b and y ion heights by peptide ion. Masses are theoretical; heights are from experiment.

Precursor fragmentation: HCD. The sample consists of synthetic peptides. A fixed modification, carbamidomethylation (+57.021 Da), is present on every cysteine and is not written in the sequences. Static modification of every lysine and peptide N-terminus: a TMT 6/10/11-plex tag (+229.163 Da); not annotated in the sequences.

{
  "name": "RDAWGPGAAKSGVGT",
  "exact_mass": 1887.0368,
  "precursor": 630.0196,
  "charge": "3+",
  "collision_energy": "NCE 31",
  "mz": [120.066,177.087,193.639,251.153,276.155,286.671,379.711,386.271,408.222,420.209,456.748,460.274,485.259,501.298,520.777,537.311,556.296,565.822,572.335,734.925,758.415,777.467,778.441,806.952,815.436,848.504,856.486,884.997,919.541,976.562,1073.615,1387.753],
  "I": [9,18,5,100,2,18,23,5,52,5,25,2,39,11,50,45,30,16,7,18,7,11,9,18,14,16,7,5,7,9,7,2],
  "ann": ["y1","y2","b1²⁺","b2²⁺","y3","b3²⁺","b4²⁺","b1","b5²⁺","y5","b6²⁺","y8²⁺","b7²⁺","b2","b8²⁺","y10²⁺","b9²⁺","y11²⁺","b3","b10²⁺","b4","y6","b11²⁺","b12²⁺","b5","y7","b13²⁺","b14²⁺","y8","y9","y10","y13"]
}

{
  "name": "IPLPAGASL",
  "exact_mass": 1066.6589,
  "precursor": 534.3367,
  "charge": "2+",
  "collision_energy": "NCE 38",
  "mz": [132.102,219.134,343.254,440.307,515.282,553.391,650.444,721.481,778.502,849.540,936.572],
  "I": [16,36,49,8,2,100,2,12,30,9,1],
  "ann": ["y1","y2","b1","b2","y6","b3","b4","b5","b6","b7","b8"]
}

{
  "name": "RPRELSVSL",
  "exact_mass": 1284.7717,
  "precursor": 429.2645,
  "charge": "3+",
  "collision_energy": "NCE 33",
  "mz": [132.102,193.639,219.134,318.202,320.216,384.738,386.271,441.280,484.796,534.330,577.846,968.584],
  "I": [100,5,97,3,20,13,2,10,89,54,33,1],
  "ann": ["y1","b1²⁺","y2","y3","b3²⁺","b4²⁺","b1","b5²⁺","b6²⁺","b7²⁺","b8²⁺","b6"]
}

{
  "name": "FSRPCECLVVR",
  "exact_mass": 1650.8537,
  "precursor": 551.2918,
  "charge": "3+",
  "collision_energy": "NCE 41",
  "mz": [175.119,274.187,310.690,359.216,373.256,377.239,439.231,464.271,486.340,503.753,516.752,583.768,594.802,620.372,638.318,640.310,646.370,689.844,717.424,739.378,775.413,935.444,1006.498,1032.496,1166.528,1279.612],
  "I": [100,12,9,5,17,20,5,17,19,25,8,69,5,2,8,32,31,16,2,10,19,18,1,39,3,3],
  "ann": ["y1","y2","b3²⁺","b4²⁺","y3","b1","b5²⁺","b2","y4","b6²⁺","y8²⁺","b7²⁺","y9²⁺","b3","y10²⁺","b8²⁺","y5","b9²⁺","b4","b10²⁺","y6","y7","b6","y8","b7","b8"]
}

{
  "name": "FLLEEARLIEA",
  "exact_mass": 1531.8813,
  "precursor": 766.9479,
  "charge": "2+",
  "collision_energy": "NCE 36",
  "mz": [377.239,490.323,544.819,601.367,603.407,657.903,672.404,722.424,732.449,801.446,861.492,930.489,932.529,1043.573,1156.657],
  "I": [77,58,53,34,49,28,97,58,77,35,100,42,27,69,99],
  "ann": ["b1","b2","b7²⁺","y5","b3","b9²⁺","y6","b10²⁺","b4","y7","b5","y8","b6","y9","y10"]
}

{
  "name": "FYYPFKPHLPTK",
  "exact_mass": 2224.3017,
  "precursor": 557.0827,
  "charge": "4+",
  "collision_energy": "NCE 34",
  "mz": [287.692,344.234,376.276,377.239,461.290,477.323,508.322,513.624,540.302,551.318,574.376,652.876,687.460,701.402,703.365,713.453,761.979,769.932,824.519,826.474,921.572,947.486],
  "I": [31,3,13,2,2,17,1,37,12,8,96,100,7,4,17,1,2,32,2,7,2,2],
  "ann": ["y3²⁺","y4²⁺","y1","b1","y6²⁺","y2","y9³⁺","b8³⁺","b2","b9³⁺","y3","b6²⁺","y4","b7²⁺","b3","y8²⁺","y9²⁺","b8²⁺","y5","b9²⁺","y6","b5"]
}